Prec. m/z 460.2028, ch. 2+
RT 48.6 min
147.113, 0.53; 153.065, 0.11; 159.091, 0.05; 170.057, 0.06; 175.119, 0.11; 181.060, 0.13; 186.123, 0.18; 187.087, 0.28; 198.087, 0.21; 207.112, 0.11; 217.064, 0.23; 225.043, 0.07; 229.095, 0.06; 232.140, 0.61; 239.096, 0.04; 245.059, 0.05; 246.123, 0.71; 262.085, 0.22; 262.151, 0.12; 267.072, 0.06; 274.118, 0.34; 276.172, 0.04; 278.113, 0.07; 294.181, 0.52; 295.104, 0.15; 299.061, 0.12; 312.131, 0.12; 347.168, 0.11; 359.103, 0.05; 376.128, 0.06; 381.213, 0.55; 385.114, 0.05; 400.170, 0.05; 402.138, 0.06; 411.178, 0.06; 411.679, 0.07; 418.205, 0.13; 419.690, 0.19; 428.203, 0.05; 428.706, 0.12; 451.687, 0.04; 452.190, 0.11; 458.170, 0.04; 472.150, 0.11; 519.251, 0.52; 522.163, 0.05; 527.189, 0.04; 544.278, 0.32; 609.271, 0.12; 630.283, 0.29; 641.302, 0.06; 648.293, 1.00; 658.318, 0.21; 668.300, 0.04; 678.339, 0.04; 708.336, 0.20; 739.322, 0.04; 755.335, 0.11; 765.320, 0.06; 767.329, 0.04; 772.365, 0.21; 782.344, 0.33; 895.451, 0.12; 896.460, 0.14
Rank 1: M[+15.9949]NNYSFK
Confidence: high
PTMs: oxidation on M1; Mass error: +0.5 ppm; Matched intensity: 30%; Backbone bonds with an ion: 6 of 6; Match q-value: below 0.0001; Observed mass: 918.391 Da
Annotation:
147.113 y(1)
198.087 b(2)-CH4SO
245.059 b(2)-NH3
262.085 b(2)
276.172 y(2)-H2O
294.181 y(2)
312.131 b(3)-CH4SO
359.103 b(3)-NH3
376.128 b(3)
381.213 y(3)
428.203 prec-CH4SO++
451.687 prec-NH3++
522.163 b(4)-NH3
544.278 y(4)
658.318 y(5)
755.335 y(6)-NH3
772.365 y(6)

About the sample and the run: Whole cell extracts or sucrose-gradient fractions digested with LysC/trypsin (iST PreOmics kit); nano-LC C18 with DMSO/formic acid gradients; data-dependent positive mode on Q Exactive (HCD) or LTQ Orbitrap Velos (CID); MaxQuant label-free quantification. The sample was digested using trypsin. Peptides were fragmented with HCD.